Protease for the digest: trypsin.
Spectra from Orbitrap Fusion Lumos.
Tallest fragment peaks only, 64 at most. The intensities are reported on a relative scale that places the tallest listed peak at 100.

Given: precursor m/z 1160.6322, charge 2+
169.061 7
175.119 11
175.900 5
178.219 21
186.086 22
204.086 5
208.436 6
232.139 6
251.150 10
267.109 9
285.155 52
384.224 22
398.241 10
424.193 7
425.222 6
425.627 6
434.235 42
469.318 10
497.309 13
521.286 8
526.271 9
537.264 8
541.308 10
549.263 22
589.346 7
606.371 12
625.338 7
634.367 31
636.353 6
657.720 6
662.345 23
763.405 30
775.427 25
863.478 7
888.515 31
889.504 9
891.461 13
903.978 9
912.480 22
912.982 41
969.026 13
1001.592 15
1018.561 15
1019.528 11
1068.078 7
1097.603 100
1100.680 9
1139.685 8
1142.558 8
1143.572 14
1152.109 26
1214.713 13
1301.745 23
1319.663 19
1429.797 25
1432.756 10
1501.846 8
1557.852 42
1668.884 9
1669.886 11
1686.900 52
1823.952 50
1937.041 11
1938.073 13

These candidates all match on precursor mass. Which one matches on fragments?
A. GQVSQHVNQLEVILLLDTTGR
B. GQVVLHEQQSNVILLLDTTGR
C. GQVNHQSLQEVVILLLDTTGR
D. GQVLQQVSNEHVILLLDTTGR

B, GQVVLHEQQSNVILLLDTTGR.

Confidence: 0.99
Peak identities: 175.12 -> y1 +R, 232.14 -> y2 +G, 434.24 -> y4 +TT, 549.26 -> y5 +D, 662.35 -> y6 +L, 775.43 -> y7 +L, 888.52 -> y8 +L, 1001.59 -> y9 +I, 1100.68 -> y10 +V, 1214.71 -> y11 +N, 1301.75 -> y12 +S, 1429.80 -> y13 +Q, 1557.85 -> y14 +Q, 1686.90 -> y15 +E, 1823.95 -> y16 +H, 912.48 -> y16 2+, 1937.04 -> y17 +L, 969.03 -> y17 2+, 1018.56 -> y18 2+ +V, 1068.08 -> y19 2+ +V, 186.09 -> b2 +GQ, 285.16 -> b3 +V, 384.22 -> b4 +V, 497.31 -> b5 +L, 634.37 -> b6 +H, 763.41 -> b7 +E, 891.46 -> b8 +Q, 1019.53 -> b9 +Q, 1319.66 -> b12 +SNV, 1432.76 -> b13 +I, 1668.88 -> y15-H2O, 1669.89 -> y15-NH3, 903.98 -> y16-NH3 2+, 169.06 -> b2-NH3, 606.37 -> a6, 1152.11 -> precursor-NH3 2+, 251.15 -> int(LH), 267.11 -> int(HE), 912.98 -> y16 2+ M+1